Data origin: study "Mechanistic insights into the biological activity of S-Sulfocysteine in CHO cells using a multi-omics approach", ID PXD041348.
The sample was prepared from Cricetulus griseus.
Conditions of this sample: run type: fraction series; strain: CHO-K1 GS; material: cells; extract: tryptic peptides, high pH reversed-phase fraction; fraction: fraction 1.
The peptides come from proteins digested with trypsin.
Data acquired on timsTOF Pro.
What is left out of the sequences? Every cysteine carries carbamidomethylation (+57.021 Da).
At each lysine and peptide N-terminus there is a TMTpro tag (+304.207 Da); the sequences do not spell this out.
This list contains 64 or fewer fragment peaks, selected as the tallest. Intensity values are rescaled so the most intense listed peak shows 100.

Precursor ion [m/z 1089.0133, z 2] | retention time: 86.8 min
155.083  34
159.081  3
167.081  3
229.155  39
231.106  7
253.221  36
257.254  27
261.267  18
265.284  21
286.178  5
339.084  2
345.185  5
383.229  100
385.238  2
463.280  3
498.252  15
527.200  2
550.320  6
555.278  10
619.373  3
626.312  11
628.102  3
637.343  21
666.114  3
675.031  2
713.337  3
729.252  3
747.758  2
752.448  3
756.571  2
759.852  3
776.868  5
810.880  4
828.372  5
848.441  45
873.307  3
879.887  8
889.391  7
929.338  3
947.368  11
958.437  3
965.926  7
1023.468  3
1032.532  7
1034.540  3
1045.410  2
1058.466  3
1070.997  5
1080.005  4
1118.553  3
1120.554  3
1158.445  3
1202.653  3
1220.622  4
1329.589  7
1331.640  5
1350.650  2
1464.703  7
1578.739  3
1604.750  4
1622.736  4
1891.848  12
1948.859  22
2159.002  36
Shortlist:
  SASSPNPSSTEDSAGDPGPL (prob. 99%)
Modifications: only the fixed ones
Molecular formula: C83[13C]7H142N22[15N]2O38
Theoretical neutral mass: 2176.0092 Da
Matched intensity: 58%
Backbone bonds with an ion: 15 of 19
Precursor neutral mass: 2176.012 Da
Residues whose order the peaks leave open: S1-A2, P5-N6, P7-S8, P19-L20
Fragment matches:
m/z 229.155: y2
m/z 286.178: y3
m/z 383.229: y4
m/z 498.252: y5
m/z 555.278: y6
m/z 626.312: y7
m/z 713.337: y8
m/z 828.372: y9
m/z 1058.466: y11
m/z 1329.589: y14
m/z 463.280: b2
m/z 550.320: b3
m/z 637.343: b4
m/z 848.441: b6
m/z 1032.532: b8
m/z 1220.622: b10
m/z 1464.703: b12
m/z 1622.736: b14
m/z 1891.848: b17
m/z 1948.859: b18
m/z 1331.640: b11-H2O
m/z 1604.750: b14-H2O
m/z 1080.005: p-H2O 2+
m/z 155.083: int. PG